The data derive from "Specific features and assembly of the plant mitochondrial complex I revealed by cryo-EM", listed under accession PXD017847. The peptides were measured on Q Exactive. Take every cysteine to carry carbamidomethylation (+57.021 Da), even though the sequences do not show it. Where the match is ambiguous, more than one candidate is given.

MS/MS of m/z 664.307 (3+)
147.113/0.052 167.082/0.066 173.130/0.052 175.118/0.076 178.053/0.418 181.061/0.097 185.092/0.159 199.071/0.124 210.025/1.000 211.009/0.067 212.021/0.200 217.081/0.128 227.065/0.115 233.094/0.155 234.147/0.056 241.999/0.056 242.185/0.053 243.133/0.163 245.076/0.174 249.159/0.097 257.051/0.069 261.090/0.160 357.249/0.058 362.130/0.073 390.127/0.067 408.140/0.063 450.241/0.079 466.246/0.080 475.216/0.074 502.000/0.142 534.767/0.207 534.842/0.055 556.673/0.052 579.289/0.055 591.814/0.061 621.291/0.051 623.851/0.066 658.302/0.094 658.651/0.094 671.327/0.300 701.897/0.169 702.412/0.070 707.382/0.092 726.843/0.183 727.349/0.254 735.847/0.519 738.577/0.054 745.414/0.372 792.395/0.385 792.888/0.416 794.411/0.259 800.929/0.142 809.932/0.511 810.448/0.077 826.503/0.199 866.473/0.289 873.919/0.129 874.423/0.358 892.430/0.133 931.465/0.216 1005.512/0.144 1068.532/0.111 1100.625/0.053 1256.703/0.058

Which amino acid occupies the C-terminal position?
R, that is, arginine.

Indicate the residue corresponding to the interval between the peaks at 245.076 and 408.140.
Subtraction gives 163.064, which matches the residue mass of tyrosine (Y) (163.063).

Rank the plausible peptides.
#1 EDYLECLHHSKEFQR - confident

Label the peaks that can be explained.
175.12 (y(1)), 450.24 (y(3)), 579.29 (y(4)), 707.38 (y(5)), 794.41 (y(6)), 931.47 (y(7)), 466.25 (y(7)^2), 1068.53 (y(8)), 534.77 (y(8)^2), 671.33 (y(10)^2), 735.85 (y(11)^2), 792.40 (y(12)^2), 873.92 (y(13)^2), 621.29 (y(14)^3), 245.08 (b(2)), 408.14 (b(3)), 726.84 (y(11)-H2O^2), 227.07 (b(2)-H2O), 390.13 (b(3)-H2O), 217.08 (a(2)), 658.30 (precursor-H2O^3), 727.35 (y(11)-H2O^2 isotope), 792.89 (y(12)^2 isotope)